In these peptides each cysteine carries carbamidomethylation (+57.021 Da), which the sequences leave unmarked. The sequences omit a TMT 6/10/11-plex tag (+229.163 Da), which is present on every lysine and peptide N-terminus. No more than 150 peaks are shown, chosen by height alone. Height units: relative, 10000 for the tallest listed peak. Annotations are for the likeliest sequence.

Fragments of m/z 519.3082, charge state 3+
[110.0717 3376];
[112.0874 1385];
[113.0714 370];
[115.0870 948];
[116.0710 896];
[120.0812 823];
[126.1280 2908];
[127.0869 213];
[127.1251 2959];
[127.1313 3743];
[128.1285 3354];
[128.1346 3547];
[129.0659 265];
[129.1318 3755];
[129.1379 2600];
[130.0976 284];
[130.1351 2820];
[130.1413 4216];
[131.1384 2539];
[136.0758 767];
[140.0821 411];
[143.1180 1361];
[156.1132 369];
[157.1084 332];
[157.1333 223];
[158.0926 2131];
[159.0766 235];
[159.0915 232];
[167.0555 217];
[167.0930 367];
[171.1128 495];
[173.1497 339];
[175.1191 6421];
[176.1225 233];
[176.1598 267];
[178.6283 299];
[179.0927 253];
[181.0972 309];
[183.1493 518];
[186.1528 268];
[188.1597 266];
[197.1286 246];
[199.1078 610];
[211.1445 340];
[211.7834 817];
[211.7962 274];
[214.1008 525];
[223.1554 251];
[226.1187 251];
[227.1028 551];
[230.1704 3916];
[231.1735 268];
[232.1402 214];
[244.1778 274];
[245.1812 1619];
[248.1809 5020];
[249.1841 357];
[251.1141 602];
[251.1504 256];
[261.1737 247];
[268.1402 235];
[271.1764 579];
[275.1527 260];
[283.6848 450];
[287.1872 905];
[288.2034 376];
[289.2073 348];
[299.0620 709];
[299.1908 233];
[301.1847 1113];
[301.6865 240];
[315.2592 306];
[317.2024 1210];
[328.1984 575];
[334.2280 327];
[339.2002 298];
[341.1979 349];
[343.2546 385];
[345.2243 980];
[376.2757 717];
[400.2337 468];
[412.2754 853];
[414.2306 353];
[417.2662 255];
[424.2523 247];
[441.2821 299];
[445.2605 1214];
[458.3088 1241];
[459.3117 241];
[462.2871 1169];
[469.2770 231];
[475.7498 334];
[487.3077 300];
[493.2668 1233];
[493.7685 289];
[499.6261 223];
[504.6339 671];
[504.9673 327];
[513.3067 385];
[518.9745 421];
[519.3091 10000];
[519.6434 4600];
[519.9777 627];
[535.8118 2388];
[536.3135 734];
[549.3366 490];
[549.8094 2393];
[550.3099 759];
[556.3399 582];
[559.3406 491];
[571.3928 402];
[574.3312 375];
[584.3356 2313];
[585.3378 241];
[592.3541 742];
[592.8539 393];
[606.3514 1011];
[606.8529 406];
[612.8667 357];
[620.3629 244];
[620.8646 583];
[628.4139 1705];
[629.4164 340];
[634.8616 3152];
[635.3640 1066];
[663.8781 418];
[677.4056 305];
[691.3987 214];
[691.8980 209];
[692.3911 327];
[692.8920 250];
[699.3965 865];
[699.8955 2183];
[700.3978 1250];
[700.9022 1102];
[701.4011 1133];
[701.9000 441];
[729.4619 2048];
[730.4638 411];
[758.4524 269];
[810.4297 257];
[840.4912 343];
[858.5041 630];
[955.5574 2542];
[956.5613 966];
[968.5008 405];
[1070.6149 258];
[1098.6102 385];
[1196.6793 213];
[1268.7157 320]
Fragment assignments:
immonium R-17: 112.0874
reporter: 126.1280
reporter: 127.1251
reporter: 127.1313
reporter: 128.1285
reporter: 128.1346
reporter: 129.1318
reporter: 129.1379
reporter: 130.1351
reporter: 130.1413
reporter: 131.1384
int GL-28: 143.1180
y1-18: 157.1084
y1-17: 158.0926
int TG: 159.0766
int GL: 171.1128
y1: 175.1191
y1 isotope: 176.1225
int PE-28: 199.1078
int PE: 227.1028
intact tag: 230.1704
intact tag isotope: 231.1735
y2-17: 271.1764
y2: 288.2034
b3^2+: 301.1847
b3^2+ isotope: 301.6865
b1: 317.2024
y3-17: 328.1984
b4-17^2+: 341.1979
y3: 345.2243
b5^2+: 414.2306
a2: 417.2662
y4-17: 441.2821
b2: 445.2605
y4: 458.3088
y4 isotope: 459.3117
y9-18^2+: 469.2770
b7^2+: 493.2668
b7^2+ isotope: 493.7685
prec-18^3+: 513.3067
prec^3+: 519.3091
prec^3+ isotope: 519.6434
prec^3+ 2nd isotope: 519.9777
b8^2+: 549.8094
b8^2+ isotope: 550.3099
y5: 571.3928
b3-17: 584.3356
b3-17 isotope: 585.3378
b9^2+: 606.3514
b9^2+ isotope: 606.8529
y11^2+: 620.3629
y6: 628.4139
y6 isotope: 629.4164
b10^2+: 634.8616
b10^2+ isotope: 635.3640
b11^2+: 691.3987
b11^2+ isotope: 691.8980
y7: 729.4619
y7 isotope: 730.4638
b5-17: 810.4297
y8-18: 840.4912
y8: 858.5041
y9: 955.5574
y9 isotope: 956.5613
b7-17: 968.5008
a8: 1070.6149
b8: 1098.6102
b10: 1268.7157
Sequences that fit:
#1 SQRPETGLLGLR	99%
Modified residues: only the fixed ones
Monoisotopic mass: 1554.9045 Da
Error: -1.1 ppm
Explained intensity: 67%
Cleavages seen: 11 of 11
Protein: 3-isopropylmalate dehydrogenase (leuB, Q31N34)
Protein positions: 87-98
Taxon: Synechococcus elongatus
Observed mass: 1554.903 Da
Residues whose order the peaks leave open: none

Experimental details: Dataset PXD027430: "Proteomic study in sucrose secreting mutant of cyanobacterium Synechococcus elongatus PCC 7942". Source species: Synechococcus elongatus PCC 7942 = FACHB-805. Experimental condition: strain: PCC 7942. enzyme=trypsin. MS instrument: Q Exactive HF.